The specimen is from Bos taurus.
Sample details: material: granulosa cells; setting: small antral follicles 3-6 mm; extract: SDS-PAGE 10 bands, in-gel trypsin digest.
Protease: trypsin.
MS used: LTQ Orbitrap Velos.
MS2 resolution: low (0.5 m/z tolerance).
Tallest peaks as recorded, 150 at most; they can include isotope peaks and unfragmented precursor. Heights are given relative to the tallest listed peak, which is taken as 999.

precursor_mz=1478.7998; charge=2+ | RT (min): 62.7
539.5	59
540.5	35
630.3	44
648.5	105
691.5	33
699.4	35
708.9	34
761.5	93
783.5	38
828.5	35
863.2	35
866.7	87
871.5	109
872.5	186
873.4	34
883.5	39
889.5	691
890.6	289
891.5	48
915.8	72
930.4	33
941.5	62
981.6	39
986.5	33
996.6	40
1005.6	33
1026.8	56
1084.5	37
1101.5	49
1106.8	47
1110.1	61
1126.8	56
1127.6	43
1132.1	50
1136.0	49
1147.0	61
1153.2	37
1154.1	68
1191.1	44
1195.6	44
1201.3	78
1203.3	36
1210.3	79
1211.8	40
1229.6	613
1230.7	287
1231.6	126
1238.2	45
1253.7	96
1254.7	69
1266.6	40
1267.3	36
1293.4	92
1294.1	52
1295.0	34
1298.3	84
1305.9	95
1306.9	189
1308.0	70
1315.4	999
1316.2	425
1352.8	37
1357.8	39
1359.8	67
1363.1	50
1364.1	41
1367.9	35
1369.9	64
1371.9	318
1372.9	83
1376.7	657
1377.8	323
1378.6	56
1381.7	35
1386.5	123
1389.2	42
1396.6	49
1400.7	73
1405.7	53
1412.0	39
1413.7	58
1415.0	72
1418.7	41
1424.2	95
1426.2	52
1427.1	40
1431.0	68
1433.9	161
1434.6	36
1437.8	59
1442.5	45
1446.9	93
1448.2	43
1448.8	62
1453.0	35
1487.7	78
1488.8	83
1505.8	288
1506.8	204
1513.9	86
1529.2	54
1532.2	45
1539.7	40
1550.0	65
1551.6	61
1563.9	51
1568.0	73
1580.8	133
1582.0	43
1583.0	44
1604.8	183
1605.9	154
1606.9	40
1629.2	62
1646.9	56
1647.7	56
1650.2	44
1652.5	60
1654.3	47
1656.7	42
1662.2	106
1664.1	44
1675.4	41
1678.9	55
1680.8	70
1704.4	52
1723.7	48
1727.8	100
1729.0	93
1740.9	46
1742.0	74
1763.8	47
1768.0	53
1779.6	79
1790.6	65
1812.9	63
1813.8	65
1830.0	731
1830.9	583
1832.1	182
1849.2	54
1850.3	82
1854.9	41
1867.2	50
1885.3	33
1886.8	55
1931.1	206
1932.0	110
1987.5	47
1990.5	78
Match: TIIPLISQC[Carbamidomethyl]TPKVEFPQDQLTTLTGR (very high, 99%)
PTMs: carbamidomethylation on C9
Calculated monoisotopic mass: 2955.5739 Da
Share of listed intensity explained: 52%
Precursor neutral mass: 2955.585 Da
Stretches of unproven order: T1-I2, P4-Q8, P11-K12, P16-D18, T21-R26
Identified fragments:
648.5,y(6)
761.5,y(7)
866.7,b(8)
871.5,y(8)-H2O
872.5,y(8)-NH3
873.4,y(8)-NH3 13C
889.5,y(8)
890.6,y(8) 13C
986.5,y(9)-H2O
1229.6,y(11)
1230.7,y(11) 13C
1315.4,y(23)++
1352.8,b(12)
1371.9,y(24)++
1376.7,y(12)
1377.8,y(12) 13C
1433.9,b(13)-H2O
1505.8,y(13)
1506.8,y(13) 13C
1563.9,b(14)-NH3
1580.8,b(14)
1582.0,b(14) 13C
1604.8,y(14)
1605.9,y(14) 13C
1727.8,b(15)
1729.0,b(15) 13C
1830.0,y(16)
1830.9,y(16) 13C
1931.1,y(17)
1932.0,y(17) 13C